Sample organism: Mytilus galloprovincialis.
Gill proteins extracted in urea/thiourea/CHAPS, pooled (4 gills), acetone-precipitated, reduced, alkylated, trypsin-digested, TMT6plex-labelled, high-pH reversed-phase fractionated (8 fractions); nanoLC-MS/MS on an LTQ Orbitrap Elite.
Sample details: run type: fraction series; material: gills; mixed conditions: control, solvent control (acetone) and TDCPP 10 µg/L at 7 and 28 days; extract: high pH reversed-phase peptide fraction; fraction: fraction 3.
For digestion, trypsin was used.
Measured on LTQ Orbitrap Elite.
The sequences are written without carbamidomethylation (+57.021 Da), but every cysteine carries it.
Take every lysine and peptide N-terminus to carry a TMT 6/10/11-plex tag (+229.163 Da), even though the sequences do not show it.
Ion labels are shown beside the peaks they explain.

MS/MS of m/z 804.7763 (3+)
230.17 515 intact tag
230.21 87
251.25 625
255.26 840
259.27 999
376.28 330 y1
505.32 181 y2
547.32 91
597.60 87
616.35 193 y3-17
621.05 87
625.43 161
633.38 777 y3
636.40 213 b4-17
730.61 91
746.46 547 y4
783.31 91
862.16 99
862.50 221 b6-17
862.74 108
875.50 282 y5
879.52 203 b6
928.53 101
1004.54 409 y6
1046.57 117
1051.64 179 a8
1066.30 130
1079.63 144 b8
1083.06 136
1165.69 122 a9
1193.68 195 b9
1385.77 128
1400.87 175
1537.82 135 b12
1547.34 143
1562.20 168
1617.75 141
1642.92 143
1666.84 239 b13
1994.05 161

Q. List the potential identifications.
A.
* GRPIPELSNSQEEIQEK (0.99)